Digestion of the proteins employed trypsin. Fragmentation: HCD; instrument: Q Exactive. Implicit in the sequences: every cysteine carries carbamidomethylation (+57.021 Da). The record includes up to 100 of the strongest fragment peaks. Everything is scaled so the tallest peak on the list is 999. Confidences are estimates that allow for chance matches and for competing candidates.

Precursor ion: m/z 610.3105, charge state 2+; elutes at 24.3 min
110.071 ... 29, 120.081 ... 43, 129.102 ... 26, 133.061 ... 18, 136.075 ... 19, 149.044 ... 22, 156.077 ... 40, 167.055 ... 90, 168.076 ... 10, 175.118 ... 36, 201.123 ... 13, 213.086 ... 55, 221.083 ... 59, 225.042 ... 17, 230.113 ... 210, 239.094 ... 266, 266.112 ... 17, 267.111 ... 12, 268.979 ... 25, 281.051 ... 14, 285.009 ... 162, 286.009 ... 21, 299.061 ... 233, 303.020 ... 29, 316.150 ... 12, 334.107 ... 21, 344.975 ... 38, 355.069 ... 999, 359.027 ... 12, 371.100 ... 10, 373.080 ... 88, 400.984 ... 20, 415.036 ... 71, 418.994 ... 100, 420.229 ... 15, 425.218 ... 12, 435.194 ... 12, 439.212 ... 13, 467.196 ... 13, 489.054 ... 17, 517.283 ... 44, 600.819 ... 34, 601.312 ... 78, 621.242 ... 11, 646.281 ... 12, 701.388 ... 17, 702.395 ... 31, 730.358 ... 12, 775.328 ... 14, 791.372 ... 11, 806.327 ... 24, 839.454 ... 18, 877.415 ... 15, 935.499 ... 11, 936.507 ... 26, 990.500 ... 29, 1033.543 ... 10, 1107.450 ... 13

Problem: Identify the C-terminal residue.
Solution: N, asparagine.

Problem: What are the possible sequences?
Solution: KATYHEFLPN [99%]

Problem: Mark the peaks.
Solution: 133.061 = y1, 230.113 = y2, 601.312 = b5, 730.358 = b6, 877.415 = b7, 439.212 = b7++, 990.500 = b8, 213.086 = y2-NH3, 110.071 = imm. H, 120.081 = imm. F, 136.075 = imm. Y

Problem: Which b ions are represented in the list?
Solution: b5, b6, b7 and b8.

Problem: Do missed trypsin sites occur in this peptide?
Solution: 1, C-terminal to K1.

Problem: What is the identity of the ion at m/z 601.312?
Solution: At m/z 601.312: b5, corresponding to the first 5 residues (KATYH), charge 1+.

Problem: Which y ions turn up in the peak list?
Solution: y1 and y2.